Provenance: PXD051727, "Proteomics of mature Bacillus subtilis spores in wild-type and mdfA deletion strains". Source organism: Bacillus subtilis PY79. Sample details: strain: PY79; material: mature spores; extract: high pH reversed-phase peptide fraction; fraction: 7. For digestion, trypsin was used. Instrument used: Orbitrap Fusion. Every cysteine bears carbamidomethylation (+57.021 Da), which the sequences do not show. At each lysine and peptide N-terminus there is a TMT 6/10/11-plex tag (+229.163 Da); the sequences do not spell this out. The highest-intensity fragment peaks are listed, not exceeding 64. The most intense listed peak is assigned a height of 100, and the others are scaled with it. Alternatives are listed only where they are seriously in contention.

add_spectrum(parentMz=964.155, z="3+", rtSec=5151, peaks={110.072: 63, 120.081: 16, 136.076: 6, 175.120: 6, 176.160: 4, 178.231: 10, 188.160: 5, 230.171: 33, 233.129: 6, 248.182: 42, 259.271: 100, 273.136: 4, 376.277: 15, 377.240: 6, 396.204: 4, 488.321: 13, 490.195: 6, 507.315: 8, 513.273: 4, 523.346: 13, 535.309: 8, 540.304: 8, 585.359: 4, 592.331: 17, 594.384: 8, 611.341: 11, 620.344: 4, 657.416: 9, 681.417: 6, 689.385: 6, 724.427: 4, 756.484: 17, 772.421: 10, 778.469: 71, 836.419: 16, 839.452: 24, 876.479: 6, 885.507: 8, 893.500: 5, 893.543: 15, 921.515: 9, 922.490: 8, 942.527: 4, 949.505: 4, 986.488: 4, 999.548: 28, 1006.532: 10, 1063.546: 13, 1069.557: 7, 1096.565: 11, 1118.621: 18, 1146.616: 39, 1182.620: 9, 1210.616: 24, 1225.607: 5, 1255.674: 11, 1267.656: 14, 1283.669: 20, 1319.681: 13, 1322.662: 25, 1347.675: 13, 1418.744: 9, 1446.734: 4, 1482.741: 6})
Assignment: TGFGPM[+15.9949]LGGFHYLPYNDPSAFK
Probability correct: 99%
Chemical formula: C131[13C]8H198N28[15N]2O35S
Intensity explained: 56%
Neutral mass: 2889.443 Da
Fragment annotation: 110.072: H immonium, 120.081: F immonium, 136.076: Y immonium, 230.171: intact tag, 376.277: y1, 490.195: internal-PYND, 507.315: a3, 523.346: y2, 535.309: b3, 592.331: b4, 594.384: y3, 681.417: y4, 689.385: b5, 772.421: b6-CH4SO, 778.469: y5, 836.419: b6, 885.507: b7-CH4SO, 893.500: y6, 921.515: a7, 942.527: b8-CH4SO, 949.505: b7, 999.548: b9-CH4SO, 1006.532: b8, 1063.546: b9, 1146.616: b10-CH4SO, 1182.620: a10, 1210.616: b10, 1267.656: y9, 1283.669: b11-CH4SO, 1319.681: a11, 1347.675: b11, 1446.734: b12-CH4SO